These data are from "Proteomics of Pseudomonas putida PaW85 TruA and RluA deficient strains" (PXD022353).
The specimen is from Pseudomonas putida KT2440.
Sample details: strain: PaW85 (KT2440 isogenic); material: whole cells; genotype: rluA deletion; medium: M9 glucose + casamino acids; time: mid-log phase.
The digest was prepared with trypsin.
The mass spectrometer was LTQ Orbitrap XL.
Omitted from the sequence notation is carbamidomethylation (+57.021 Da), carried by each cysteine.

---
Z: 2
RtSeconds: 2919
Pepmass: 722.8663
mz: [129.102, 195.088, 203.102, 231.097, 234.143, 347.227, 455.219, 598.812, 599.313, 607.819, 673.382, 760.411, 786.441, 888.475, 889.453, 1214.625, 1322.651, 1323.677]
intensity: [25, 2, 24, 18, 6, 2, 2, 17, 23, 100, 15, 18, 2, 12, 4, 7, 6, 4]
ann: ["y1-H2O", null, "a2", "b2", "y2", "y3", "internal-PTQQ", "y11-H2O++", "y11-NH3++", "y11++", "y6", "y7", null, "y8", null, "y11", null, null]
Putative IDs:
1. TEPTQQSPTQLSK (confidence 0.99)
Modifications: none; Precursor mass error: -1.7 ppm; Intensity explained: 94%; Species: Pseudomonas putida; Observed mass: 1443.718 Da; Stretches of unproven order: T1-E2, P3-Q5, P8-Q10, S12-K13